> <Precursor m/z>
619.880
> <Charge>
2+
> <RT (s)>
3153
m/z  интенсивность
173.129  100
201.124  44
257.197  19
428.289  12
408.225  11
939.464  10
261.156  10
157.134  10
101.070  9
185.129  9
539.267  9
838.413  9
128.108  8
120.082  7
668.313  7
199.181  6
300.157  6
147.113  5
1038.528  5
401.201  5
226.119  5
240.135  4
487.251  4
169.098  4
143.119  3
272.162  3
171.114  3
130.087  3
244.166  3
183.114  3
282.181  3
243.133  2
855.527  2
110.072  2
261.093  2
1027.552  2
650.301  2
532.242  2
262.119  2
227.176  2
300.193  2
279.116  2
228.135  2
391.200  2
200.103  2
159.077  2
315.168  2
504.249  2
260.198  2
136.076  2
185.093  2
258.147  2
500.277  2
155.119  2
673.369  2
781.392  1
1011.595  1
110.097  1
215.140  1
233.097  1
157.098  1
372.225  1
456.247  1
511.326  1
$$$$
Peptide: ALAQSLNIPAIK
ID confidence: 90%
Could also be: none found
Mods: none; Chemical formula: C56H99N15O16; Explained intensity: 13%; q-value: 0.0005; Precursor neutral mass: 1237.745 Da; Order not shown by the fragments: A1-L2, A3-Q4, S5-I8, P9-A10
Fragment matches: y4 at 428.29, a2 at 157.13, Q immonium at 101.07, b2 at 185.13, y1 at 147.11, y1-NH3 at 130.09, y8 at 855.53, y2 at 260.20
Further peaks fit a co-eluting peptide: TVVTGIEMFNK (2+, m/z 619.83): b2 at 201.12, y2 at 261.16, b3 at 300.19, y3 at 408.23, y4 at 539.27, y5 at 668.31, y6 at 781.39, y7 at 838.41, y8 at 939.46, y9 at 1038.53

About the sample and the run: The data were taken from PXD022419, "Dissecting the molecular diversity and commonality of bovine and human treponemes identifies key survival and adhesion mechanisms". Sample conditions: material: cell pellet. Protease for the digest: trypsin. The mass spectrometer used for acquisition was Q Exactive.